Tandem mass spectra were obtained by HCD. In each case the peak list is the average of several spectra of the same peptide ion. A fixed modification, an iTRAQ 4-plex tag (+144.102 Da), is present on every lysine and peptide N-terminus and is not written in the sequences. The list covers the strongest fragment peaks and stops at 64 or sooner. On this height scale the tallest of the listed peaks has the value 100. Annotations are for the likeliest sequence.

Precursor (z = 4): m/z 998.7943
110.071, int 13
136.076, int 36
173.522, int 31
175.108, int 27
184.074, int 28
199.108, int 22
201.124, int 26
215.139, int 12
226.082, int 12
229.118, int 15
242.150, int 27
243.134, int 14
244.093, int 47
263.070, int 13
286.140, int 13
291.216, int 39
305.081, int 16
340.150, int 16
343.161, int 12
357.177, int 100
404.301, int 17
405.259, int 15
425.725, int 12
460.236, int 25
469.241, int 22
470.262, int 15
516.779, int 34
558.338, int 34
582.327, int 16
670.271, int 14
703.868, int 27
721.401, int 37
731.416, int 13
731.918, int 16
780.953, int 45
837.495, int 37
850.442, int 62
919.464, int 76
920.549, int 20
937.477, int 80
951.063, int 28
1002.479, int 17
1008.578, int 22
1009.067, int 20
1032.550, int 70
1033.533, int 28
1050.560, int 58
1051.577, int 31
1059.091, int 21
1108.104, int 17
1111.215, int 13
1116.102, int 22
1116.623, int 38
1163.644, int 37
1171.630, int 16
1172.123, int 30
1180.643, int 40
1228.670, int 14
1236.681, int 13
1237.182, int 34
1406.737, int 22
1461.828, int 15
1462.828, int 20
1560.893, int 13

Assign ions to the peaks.
291.216 (y1 +K), 405.259 (y2 +N), 920.549 (y5 +NKE), 1461.828 (y10), 731.416 (y10^2), 1560.893 (y11 +V), 780.953 (y11^2), 837.495 (y12^2 +L), 951.063 (y14^2 +NL), 1008.578 (y15^2 +D), 1059.091 (y16^2 +T), 1116.102 (y17^2 +N), 1180.643 (y18^2 +E), 1237.182 (y19^2 +L), 558.338 (b4), 721.401 (b5 +Y), 850.442 (b6 +E), 937.477 (b7 +S), 1050.560 (b8 +I), 1163.644 (b9 +L), 1406.737 (b11 +QD), 1171.630 (y18-H2O^2), 1172.123 (y18-NH3^2), 1228.670 (y19-NH3^2), 919.464 (b7-H2O), 1032.550 (b8-H2O), 1033.533 (b8-NH3), 201.124 (int LS), 215.139 (int LE-CO), 229.118 (int DI), 242.150 (int LQ), 243.134 (int LE), 244.093 (int QD), 343.161 (int DNL), 357.177 (int LQD), 470.262 (int ILQD), 136.076 (imm Y), 731.918 (y10^2+i), 1009.067 (y15^2+i), 1051.577 (b8+i), 1462.828 (y10+i)

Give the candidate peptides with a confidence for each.
VLSNYESILQDILENTDNLLVNSNIINKENK
Confidence: 99%

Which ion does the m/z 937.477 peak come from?
The ion b7 gives the peak at m/z 937.477; it corresponds to the first 7 residues (VLSNYES), charge 1+.

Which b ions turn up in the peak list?
b4, b5, b6, b7, b8, b9 and b11.

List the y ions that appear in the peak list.
y1, y2, y5, y10, y11, y12, y14, y15, y16, y17, y18 and y19.